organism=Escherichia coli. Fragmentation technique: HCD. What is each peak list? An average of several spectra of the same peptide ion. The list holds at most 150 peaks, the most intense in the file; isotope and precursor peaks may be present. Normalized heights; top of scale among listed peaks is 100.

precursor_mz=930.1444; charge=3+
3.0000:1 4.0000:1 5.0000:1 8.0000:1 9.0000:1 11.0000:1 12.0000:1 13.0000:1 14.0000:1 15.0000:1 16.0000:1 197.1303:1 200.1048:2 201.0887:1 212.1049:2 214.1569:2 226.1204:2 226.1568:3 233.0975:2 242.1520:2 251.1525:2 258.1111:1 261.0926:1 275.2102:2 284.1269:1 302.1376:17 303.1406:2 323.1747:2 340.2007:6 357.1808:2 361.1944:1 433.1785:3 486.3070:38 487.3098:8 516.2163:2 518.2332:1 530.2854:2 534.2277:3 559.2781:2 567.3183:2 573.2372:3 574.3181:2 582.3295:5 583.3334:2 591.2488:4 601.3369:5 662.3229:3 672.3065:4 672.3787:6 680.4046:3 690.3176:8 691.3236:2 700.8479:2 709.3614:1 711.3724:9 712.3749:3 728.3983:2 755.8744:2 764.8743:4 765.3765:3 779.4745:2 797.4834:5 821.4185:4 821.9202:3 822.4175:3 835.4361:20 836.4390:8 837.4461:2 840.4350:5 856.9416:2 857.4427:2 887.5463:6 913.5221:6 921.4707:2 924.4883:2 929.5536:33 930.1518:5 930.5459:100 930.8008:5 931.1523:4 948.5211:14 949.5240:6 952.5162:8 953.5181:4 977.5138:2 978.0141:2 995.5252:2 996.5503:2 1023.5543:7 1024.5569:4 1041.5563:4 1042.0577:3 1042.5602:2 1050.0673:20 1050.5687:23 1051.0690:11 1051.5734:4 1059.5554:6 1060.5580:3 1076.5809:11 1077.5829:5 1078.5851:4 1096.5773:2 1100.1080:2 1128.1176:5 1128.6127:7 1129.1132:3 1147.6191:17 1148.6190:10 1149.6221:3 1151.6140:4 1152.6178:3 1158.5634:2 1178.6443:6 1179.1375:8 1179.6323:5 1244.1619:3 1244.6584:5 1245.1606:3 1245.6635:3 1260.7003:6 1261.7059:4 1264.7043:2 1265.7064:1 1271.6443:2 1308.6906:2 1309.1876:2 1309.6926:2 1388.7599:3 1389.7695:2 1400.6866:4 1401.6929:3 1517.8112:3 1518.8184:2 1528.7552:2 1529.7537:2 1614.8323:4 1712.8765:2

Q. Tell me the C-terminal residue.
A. Lysine, K.

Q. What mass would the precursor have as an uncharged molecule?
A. A neutral mass of 2787.411 Da follows from (m/z − 1.00728) × 3.

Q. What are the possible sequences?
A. TAEMTGVPKDQLEQLAQLYADPNKK
Match confidence: 0.99

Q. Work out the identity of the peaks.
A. 275.21 y2, 486.31 y4, 601.34 y5, 672.38 y6, 835.44 y7, 948.52 y8, 1076.58 y9, 1147.62 y10, 574.32 y10++, 1260.70 y11, 1388.76 y12, 1517.81 y13, 1050.07 y18++, 1128.12 y20++, 1178.64 y21++, 1244.16 y22++, 1308.69 y23++, 302.14 b3, 433.18 b4, 534.23 b5, 591.25 b6, 690.32 b7, 1158.56 b11, 1271.64 b12, 1400.69 b13, 700.85 b13++, 1528.76 b14, 764.87 b14++, 821.42 b15++, 1712.88 b16, 856.94 b16++, 977.51 b18++, 1059.56 y9-NH3, 530.29 y9-NH3++, 1041.56 y18-NH3++, 284.13 b3-H2O, 516.22 b5-H2O, 573.24 b6-H2O, 672.31 b7-H2O, 755.87 b14-H2O++, 662.32 a7, 924.49 parent-NH3+++, 930.15 parent+++, 197.13 internal-VP, 200.10 internal-AQ, 201.09 internal-AE, 212.10 internal-PN, 214.16 internal-QL-CO, 226.16 internal-PK, 233.10 internal-MT, 242.15 internal-QL, 258.11 internal-EQ, 261.09 internal-EM, 340.20 internal-PNK, 357.18 internal-DQL, 582.33 internal-PKDQL, 711.37 internal-PKDQLE, 303.14 b3 13C, 487.31 y4 13C, 583.33 internal-PKDQL 13C, 691.32 b7 13C, 712.37 internal-PKDQLE 13C, 765.38 b14++ 13C, 821.92 b15++ 13C, 822.42 b15++ 13C2, 836.44 y7 13C, 837.45 y7 13C2, 857.44 b16++ 13C, 949.52 y8 13C, 978.01 b18++ 13C, 1042.06 y18-NH3++ 13C, 1042.56 y18-NH3++ 13C2, 1050.57 y18++ 13C, 1051.07 y18++ 13C2, 1051.57 y18++ 13C3, 1060.56 y9-NH3 13C, 1077.58 y9 13C, 1078.59 y9 13C2, 1128.61 y20++ 13C, 1129.11 y20++ 13C2, 1148.62 y10 13C, 1149.62 y10 13C2, 1179.14 y21++ 13C, 1179.63 y21++ 13C2, 1244.66 y22++ 13C, 1245.16 y22++ 13C2, 1245.66 y22++ 13C3, 1261.71 y11 13C, 1309.19 y23++ 13C, 1309.69 y23++ 13C2, 1389.77 y12 13C, 1401.69 b13 13C, 1518.82 y13 13C, 1529.75 b14 13C

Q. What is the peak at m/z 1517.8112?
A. The m/z 1517.8112 peak is y13, meaning the last 13 residues (EQLAQLYADPNKK), charge 1+.

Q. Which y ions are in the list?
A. y2, y4, y5, y6, y7, y8, y9, y10, y11, y12, y13, y18, y20, y21, y22 and y23.